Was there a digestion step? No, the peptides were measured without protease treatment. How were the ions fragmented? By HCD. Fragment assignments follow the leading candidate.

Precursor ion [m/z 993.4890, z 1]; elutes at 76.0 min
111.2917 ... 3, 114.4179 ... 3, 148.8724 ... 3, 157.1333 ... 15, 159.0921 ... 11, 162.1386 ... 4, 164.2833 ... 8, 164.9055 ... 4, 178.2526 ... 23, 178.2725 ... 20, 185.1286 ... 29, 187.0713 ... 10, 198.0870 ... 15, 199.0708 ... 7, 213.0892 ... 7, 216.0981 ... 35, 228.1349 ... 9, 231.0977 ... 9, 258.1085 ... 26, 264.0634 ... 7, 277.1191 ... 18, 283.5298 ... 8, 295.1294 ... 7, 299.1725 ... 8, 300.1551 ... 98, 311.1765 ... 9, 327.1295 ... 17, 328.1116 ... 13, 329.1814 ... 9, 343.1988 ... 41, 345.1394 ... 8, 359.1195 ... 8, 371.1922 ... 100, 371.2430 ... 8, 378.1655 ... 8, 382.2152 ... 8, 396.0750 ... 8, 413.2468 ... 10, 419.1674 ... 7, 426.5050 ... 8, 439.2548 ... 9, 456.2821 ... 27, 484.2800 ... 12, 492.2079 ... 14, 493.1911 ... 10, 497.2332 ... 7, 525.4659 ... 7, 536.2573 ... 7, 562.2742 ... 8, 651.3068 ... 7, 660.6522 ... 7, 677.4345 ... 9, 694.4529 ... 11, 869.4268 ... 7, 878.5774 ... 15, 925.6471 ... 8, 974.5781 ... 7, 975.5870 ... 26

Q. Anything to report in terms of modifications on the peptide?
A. None.

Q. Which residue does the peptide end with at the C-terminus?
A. Phenylalanine, written F.

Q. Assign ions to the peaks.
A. 157.1333 = a2, 185.1286 = b2, 258.1085 = internal ADA, 277.1191 = y2-H2O, 295.1294 = y2, 299.1725 = internal AIN, 300.1551 = b3, 327.1295 = internal NTE-H2O, 329.1814 = internal INT, 343.1988 = a4, 345.1394 = internal NTE, 371.1922 = b4, 378.1655 = y3-H2O, 456.2821 = a5, 484.2800 = b5, 492.2079 = y4-H2O, 493.1911 = y4-NH3

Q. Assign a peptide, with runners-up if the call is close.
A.
  LADAINTEF - strong